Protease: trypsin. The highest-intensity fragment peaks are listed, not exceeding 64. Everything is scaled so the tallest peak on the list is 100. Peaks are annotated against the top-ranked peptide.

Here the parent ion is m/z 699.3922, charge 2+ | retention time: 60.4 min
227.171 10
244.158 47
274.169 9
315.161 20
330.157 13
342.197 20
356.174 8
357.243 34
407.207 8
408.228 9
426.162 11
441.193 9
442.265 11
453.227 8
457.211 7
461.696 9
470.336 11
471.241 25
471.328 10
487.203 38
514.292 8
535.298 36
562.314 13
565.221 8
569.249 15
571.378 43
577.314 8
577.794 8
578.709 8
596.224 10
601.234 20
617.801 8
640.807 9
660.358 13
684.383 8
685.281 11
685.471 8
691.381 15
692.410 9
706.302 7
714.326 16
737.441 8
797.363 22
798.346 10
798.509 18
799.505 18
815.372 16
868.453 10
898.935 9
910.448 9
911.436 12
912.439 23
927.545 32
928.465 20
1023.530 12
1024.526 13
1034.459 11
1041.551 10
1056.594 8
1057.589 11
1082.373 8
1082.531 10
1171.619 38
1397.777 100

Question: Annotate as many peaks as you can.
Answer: {"b2": 227.171, "b3": 342.197, "y3": 357.243, "internal-NLTL": 442.265, "b4-H2O": 453.227, "y4": 470.336, "b4": 471.241, "internal-LDEE": 487.203, "y5": 571.378, "y10-H2O^2": 577.314, "y10-NH3^2": 577.794, "b6": 714.326, "y7": 798.509, "b8-H2O": 910.448, "b8-NH3": 911.436, "y8": 927.545, "b8": 928.465, "b9-H2O": 1023.530, "b9-NH3": 1024.526, "b9": 1041.551, "y9": 1056.594, "y10": 1171.619, "p": 1397.777}

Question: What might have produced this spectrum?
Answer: ILDEENLTLLPK (confident, 99%)

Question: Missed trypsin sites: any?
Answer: The peptide contains none.

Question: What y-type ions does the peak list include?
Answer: y3, y4, y5, y7, y8, y9 and y10.